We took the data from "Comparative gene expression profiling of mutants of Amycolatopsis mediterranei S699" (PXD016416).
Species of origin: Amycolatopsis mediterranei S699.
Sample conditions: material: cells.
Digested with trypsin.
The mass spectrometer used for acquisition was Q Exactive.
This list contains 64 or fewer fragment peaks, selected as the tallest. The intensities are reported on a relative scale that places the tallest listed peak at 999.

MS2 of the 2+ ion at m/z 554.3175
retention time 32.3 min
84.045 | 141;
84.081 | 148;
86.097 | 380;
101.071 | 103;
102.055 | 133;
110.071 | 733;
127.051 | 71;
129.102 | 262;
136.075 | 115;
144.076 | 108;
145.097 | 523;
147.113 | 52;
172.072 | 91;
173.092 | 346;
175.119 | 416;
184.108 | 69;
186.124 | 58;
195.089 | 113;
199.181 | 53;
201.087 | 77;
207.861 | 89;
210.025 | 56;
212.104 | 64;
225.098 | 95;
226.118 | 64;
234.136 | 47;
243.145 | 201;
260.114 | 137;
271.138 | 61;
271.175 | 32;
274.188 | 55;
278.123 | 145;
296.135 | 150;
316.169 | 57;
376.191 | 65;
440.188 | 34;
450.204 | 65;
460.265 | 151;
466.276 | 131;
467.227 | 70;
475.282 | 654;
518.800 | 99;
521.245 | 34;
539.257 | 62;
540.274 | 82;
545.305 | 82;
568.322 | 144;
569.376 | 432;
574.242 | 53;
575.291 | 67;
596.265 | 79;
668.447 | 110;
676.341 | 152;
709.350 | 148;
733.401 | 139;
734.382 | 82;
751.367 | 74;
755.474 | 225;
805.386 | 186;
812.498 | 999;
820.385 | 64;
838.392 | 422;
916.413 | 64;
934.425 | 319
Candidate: ASHGSVPALLR, probability 99%
Mass error: +0.7 ppm; Cleavages seen: 7 of 10; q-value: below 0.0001; Protein match: N-ethylammeline chlorohydrolase (RAM_47565, A0A9R0P7W5); Residues: 226-236; Protein's organism: Amycolatopsis mediterranei; Order not fixed by the main ion series: P7-L10
Ion assignments: 175.12 = y1, 569.38 = y5, 668.45 = y6, 755.47 = y7, 812.50 = y8, 475.28 = y9²⁺, 518.80 = y10²⁺, 296.14 = b3, 440.19 = b5, 539.26 = b6, 271.18 = y2-NH3, 466.28 = y9-H2O²⁺, 278.12 = b3-H2O, 521.25 = b6-H2O, 195.09 = int HG, 225.10 = int SH, 86.10 = imm(L/I), 110.07 = imm(H)